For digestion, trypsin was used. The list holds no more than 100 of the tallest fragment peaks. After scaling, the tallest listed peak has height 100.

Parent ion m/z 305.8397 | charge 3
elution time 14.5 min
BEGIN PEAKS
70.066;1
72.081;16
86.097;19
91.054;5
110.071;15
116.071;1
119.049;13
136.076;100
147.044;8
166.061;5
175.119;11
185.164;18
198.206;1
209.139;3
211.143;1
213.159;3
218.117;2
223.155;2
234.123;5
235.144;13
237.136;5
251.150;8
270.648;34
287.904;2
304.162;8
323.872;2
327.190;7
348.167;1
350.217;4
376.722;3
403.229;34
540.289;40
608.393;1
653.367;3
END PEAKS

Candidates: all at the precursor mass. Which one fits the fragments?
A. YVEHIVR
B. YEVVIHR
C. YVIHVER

The answer is C.

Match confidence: confident, 99%
Peaks accounted for:
mz,ion
72.08,immonium V
86.10,immonium L/I
110.07,immonium H
136.08,immonium Y
175.12,y1
185.16,int. VI-CO
209.14,int. HV-CO
213.16,int. VI
223.16,int. IH-CO
235.14,a2
237.14,int. HV
251.15,int. IH
270.65,y4 2+
304.16,y2
327.19,y5 2+
350.22,int. VIH
376.72,y6 2+
403.23,y3
540.29,y4
653.37,y5